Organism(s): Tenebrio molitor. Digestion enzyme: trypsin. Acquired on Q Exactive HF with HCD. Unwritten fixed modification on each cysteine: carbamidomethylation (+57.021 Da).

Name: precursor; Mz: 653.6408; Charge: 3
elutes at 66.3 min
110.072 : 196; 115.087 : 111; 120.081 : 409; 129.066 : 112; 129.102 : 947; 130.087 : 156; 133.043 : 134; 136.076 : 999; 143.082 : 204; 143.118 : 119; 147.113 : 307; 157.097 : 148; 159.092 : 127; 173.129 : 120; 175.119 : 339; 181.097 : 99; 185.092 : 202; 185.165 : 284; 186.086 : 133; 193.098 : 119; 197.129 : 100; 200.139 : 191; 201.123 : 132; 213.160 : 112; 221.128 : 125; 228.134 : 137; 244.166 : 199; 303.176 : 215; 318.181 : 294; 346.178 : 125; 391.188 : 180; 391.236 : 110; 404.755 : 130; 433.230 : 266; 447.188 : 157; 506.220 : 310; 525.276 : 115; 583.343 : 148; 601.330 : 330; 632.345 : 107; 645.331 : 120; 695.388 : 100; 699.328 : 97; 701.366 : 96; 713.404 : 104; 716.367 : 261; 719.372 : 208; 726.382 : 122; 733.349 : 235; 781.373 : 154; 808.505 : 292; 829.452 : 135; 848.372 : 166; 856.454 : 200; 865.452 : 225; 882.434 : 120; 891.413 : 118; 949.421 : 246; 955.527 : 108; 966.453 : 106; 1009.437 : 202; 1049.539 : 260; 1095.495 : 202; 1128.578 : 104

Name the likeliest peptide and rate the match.
1. KLNFESYQTDNLDSER (99%)

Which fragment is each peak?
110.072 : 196 unknown; 115.087 : 111 unknown; 120.081 : 409 immonium F; 129.066 : 112 unknown; 129.102 : 947 unknown; 130.087 : 156 unknown; 133.043 : 134 unknown; 136.076 : 999 immonium Y; 143.082 : 204 unknown; 143.118 : 119 unknown; 147.113 : 307 unknown; 157.097 : 148 unknown; 159.092 : 127 unknown; 173.129 : 120 unknown; 175.119 : 339 y1; 181.097 : 99 unknown; 185.092 : 202 unknown; 185.165 : 284 unknown; 186.086 : 133 unknown; 193.098 : 119 unknown; 197.129 : 100 unknown; 200.139 : 191 unknown; 201.123 : 132 unknown; 213.160 : 112 unknown; 221.128 : 125 unknown; 228.134 : 137 unknown; 244.166 : 199 unknown; 303.176 : 215 unknown; 318.181 : 294 unknown; 346.178 : 125 unknown; 391.188 : 180 unknown; 391.236 : 110 unknown; 404.755 : 130 unknown; 433.230 : 266 unknown; 447.188 : 157 unknown; 506.220 : 310 y4; 525.276 : 115 unknown; 583.343 : 148 unknown; 601.330 : 330 unknown; 632.345 : 107 b5; 645.331 : 120 unknown; 695.388 : 100 unknown; 699.328 : 97 unknown; 701.366 : 96 b6-H2O; 713.404 : 104 unknown; 716.367 : 261 unknown; 719.372 : 208 b6; 726.382 : 122 unknown; 733.349 : 235 y6; 781.373 : 154 unknown; 808.505 : 292 unknown; 829.452 : 135 unknown; 848.372 : 166 y7; 856.454 : 200 unknown; 865.452 : 225 unknown; 882.434 : 120 b7; 891.413 : 118 unknown; 949.421 : 246 y8; 955.527 : 108 unknown; 966.453 : 106 unknown; 1009.437 : 202 unknown; 1049.539 : 260 unknown; 1095.495 : 202 unknown; 1128.578 : 104 unknown